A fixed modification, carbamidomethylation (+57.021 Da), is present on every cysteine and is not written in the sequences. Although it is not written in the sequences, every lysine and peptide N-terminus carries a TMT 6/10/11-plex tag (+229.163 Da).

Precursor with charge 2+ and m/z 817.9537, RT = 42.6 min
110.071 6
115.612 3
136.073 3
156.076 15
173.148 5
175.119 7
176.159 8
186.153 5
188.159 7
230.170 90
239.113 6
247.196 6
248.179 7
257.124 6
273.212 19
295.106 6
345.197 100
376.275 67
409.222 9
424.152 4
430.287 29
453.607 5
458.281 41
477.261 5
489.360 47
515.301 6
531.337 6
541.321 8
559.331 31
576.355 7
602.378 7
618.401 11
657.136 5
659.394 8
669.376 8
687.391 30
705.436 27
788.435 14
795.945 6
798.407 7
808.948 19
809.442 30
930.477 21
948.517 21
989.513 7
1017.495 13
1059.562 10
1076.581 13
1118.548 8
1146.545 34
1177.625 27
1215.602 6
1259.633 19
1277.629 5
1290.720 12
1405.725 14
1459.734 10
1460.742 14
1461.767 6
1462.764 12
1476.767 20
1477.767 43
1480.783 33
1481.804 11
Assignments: 376.28 y1 +K, 489.36 y2 +L, 618.40 y3 +E, 705.44 y4 +S, 948.52 y6 +EN, 1076.58 y7 +Q, 1177.63 y8 +T, 1290.72 y9 +I, 345.20 b1 +D, 458.28 b2 +I, 559.33 b3 +T, 687.39 b4 +Q, 930.48 b6 +EN, 1017.50 b7 +S, 1146.55 b8 +E, 1259.63 b9 +L, 1059.56 y7-NH3, 541.32 b3-H2O, 669.38 b4-H2O, 798.41 b5-H2O, 430.29 a2, 531.34 a3, 659.39 a4, 989.51 a7, 1118.55 a8, 808.95 p-H2O 2+, 809.44 p-NH3 2+, 230.17 tag ion
Candidate: DITQENSELK, 99%
Mods: only the fixed ones
Monoisotopic mass: 1633.8929 Da
Precursor error: -0.0 ppm
Backbone bonds with an ion: 8 of 9
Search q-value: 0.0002
Organism: Mus musculus
Precursor neutral mass: 1633.893 Da

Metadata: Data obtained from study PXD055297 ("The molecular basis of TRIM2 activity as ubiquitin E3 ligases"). The study covers Homo sapiens and Mus musculus. Enzyme used for proteolysis: trypsin. Fragmentation type: HCD.